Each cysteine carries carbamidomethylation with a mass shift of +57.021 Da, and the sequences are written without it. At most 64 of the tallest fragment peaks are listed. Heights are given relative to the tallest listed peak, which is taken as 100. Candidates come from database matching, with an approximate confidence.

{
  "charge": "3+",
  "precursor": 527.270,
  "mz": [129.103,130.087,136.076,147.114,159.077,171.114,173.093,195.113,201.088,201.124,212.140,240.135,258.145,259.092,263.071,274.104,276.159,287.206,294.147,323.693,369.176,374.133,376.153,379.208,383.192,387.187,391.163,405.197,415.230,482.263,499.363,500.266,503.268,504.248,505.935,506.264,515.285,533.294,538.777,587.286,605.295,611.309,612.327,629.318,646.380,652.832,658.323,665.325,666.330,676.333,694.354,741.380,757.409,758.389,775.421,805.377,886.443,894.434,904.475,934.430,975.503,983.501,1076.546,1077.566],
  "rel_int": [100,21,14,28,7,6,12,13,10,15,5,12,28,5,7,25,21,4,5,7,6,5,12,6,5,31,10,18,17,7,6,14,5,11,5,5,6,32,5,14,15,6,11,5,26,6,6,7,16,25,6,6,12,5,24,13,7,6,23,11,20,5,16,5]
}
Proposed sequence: KM[Oxidation]DLTAEELKEEK
Posterior probability: 99%
Next best: nothing close
Mods: oxidation on M2; Theoretical neutral mass: 1578.7811 Da; Cleavages seen: 10 of 12; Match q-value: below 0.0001; Precursor neutral mass: 1578.788 Da; Stretches of unproven order: K1-D3
Peak identities:
147.114,y1+ +K
276.159,y2+ +E
405.197,y3+ +E
533.294,y4+ +K
646.380,y5+ +L
323.693,y5++
775.421,y6+ +E
904.475,y7+ +E
975.503,y8+ +A
1076.546,y9+ +T
538.777,y9++
391.163,b3+ +KM[Oxidation]D
504.248,b4+ +L
605.295,b5+ +T
676.333,b6+ +A
805.377,b7+ +E
934.430,b8+ +E
652.832,b11++ +LKE
129.103,y1-H2O+
130.087,y1-NH3+
258.145,y2-H2O+
387.187,y3-H2O+
515.285,y4-H2O+
757.409,y6-H2O+
758.389,y6-NH3+
379.208,y6-H2O++
886.443,y7-H2O+
212.140,b2-CH4SO+
374.133,b3-NH3+
587.286,b5-H2O+
294.147,b5-H2O++
658.323,b6-H2O+
741.380,b7-CH4SO+
983.501,b9-CH4SO+
505.935,precursor-CH4SO+++
173.093,int TA
201.088,int AE
259.092,int EE
263.071,int M[Oxidation]D
376.153,int M[Oxidation]DL

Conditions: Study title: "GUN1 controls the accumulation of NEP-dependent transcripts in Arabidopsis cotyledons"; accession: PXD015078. Sampled organism(s): Arabidopsis thaliana. Experimental condition: strain: Col-0; genotype: wild type; material: seedlings (cotyledons); treatment: none (no lincomycin); time: 6 days after sowing; extract: soluble protein fraction. Digest: trypsin. The instrument was Q Exactive.